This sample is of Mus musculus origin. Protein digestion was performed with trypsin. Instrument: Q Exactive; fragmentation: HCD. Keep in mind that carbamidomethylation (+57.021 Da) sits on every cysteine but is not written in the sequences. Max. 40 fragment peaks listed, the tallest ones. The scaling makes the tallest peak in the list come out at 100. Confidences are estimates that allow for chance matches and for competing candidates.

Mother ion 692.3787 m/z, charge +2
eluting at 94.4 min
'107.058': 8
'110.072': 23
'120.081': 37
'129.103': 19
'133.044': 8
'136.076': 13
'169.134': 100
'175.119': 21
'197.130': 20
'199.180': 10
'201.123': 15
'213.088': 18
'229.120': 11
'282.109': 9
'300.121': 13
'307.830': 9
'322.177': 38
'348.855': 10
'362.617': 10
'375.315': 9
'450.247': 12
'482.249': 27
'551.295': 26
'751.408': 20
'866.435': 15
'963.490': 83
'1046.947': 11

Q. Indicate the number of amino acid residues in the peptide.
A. The peptide is 13 residues long.

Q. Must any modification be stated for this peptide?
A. Yes, it is modified: cyclisation to pyroglutamate on the N-terminus.

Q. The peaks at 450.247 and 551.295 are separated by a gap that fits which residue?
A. The residue matching the gap of 101.048 is threonine (T), residue mass 101.048.

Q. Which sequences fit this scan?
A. (pyro)-QLPVPDSITGFAR
Certainty: 90%

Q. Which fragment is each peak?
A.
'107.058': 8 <?>
'110.072': 23 <?>
'120.081': 37 <imm. F>
'129.103': 19 <?>
'133.044': 8 <?>
'136.076': 13 <?>
'169.134': 100 <?>
'175.119': 21 <y1+>
'197.130': 20 <a2+>
'199.180': 10 <?>
'201.123': 15 <internal SI>
'213.088': 18 <internal PD>
'229.120': 11 <?>
'282.109': 9 <internal PDS-H2O>
'300.121': 13 <internal PDS>
'307.830': 9 <?>
'322.177': 38 <b3+>
'348.855': 10 <?>
'362.617': 10 <?>
'375.315': 9 <?>
'450.247': 12 <y4+>
'482.249': 27 <y9++>
'551.295': 26 <y5+>
'751.408': 20 <y7+>
'866.435': 15 <y8+>
'963.490': 83 <y9+>
'1046.947': 11 <?>